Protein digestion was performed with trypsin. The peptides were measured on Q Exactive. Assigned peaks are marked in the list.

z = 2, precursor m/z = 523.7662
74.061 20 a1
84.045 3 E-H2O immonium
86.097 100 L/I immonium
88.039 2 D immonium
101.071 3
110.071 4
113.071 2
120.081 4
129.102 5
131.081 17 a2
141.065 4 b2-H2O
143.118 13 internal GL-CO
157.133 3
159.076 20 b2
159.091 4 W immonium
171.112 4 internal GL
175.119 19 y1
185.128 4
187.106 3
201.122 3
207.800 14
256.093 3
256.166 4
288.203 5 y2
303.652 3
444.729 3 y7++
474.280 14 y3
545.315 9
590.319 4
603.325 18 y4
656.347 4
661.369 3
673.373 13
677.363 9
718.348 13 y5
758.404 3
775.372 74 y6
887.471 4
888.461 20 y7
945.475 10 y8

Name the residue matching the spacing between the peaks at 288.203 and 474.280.
Measured gap 186.077 versus residue mass 186.079: a match to tryptophan (W).

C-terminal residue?
R, arginine.

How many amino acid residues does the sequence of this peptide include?
Residue count: 9.

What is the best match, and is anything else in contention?
TGLGDEWLR
Estimated probability: 0.99

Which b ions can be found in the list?
b2.

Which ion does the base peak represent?
m/z: 86.097 | Ion: L/I immonium | Description: the immonium ion of leucine or isoleucine